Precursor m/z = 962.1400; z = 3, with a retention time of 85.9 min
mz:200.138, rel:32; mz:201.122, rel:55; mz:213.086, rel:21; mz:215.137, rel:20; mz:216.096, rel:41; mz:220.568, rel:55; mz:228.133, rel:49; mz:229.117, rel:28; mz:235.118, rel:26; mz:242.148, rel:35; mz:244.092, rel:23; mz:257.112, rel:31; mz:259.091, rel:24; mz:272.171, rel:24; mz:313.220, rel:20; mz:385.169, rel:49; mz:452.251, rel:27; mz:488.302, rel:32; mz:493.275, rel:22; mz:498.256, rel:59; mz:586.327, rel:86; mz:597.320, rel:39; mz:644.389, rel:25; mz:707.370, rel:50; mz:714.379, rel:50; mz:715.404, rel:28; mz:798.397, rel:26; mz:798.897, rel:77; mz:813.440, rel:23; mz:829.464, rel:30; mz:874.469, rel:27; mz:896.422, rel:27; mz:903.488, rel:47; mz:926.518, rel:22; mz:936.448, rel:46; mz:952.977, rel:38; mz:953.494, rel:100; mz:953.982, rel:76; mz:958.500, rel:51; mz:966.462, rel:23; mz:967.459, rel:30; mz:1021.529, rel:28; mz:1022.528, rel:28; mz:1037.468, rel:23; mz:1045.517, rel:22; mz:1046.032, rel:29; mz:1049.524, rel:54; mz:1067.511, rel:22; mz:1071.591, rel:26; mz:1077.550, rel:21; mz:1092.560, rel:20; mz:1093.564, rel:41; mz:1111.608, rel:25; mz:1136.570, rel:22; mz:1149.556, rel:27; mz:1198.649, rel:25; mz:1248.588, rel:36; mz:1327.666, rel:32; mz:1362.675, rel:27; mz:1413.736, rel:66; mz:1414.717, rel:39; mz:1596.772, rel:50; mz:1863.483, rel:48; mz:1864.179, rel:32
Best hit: VLRSFDSMISTNCTEELENAGVEVLK (strong)
Calculated monoisotopic mass: 2883.3994 Da
Precursor error: -0.4 ppm
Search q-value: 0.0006
Protein: Glutathione reductase, mitochondrial (GSR, P00390)
Protein positions: 266-291
Neutral mass: 2883.398 Da
Fragment assignments:
mz,ion
488.302,y4
644.389,y6
829.464,y8
958.500,y9
1071.591,y10
936.448,b8
1049.524,b9
1136.570,b10
966.462,y18-NH3^2
586.327,b5-NH3
1021.529,a9
1022.528,a9 13C

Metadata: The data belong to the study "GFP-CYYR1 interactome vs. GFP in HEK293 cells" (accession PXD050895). Biological source: Homo sapiens. The proteins underwent trypsin digestion. Measured on Q Exactive HF-X (HCD).